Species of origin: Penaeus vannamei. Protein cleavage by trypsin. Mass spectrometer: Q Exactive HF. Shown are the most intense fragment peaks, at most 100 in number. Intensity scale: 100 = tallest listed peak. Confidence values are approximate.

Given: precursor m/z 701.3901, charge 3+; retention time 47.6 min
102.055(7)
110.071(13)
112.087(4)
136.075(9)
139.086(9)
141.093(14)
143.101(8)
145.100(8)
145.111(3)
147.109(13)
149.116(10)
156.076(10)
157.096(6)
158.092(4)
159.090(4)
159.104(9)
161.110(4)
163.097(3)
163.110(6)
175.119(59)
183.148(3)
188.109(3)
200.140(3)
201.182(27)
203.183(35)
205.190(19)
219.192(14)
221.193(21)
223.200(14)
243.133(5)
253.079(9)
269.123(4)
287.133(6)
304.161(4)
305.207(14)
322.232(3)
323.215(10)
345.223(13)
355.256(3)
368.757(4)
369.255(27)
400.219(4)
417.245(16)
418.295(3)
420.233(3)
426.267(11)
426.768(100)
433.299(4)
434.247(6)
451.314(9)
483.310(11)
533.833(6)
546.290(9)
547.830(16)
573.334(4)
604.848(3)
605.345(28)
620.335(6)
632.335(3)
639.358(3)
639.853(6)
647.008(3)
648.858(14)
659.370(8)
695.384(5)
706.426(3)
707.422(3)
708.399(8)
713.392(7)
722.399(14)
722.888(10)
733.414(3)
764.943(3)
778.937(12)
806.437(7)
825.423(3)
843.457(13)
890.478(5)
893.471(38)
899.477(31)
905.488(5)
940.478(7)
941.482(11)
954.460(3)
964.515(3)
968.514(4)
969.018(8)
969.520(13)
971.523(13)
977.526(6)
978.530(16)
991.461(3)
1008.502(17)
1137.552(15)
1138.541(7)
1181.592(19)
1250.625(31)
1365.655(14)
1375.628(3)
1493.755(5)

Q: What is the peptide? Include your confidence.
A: (+304.21)-K(+304.21)DLEDSFLELER [99%]

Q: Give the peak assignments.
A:
Imm-E: 102.06
Imm-R-NH3: 112.09
y1-NH3: 158.09
y1: 175.12
int. LE: 243.13
y2-NH3: 287.13
y2: 304.16
b1^2: 369.26
y3-NH3: 400.22
y3: 417.25
b2^2: 426.77
b3^2: 483.31
y4: 546.29
b4^2: 547.83
b5^2: 605.35
b6-H2O^2: 639.85
b6^2: 648.86
y5: 659.37
precursor-H2O^3: 695.38
b7-H2O^2: 713.39
b7^2: 722.40
b8^2: 778.94
y6: 806.44
b9^2: 843.46
y7: 893.47
b11^2: 964.52
y8-NH3: 991.46
y8: 1008.50
y9: 1137.55
y10: 1250.63
y11: 1365.66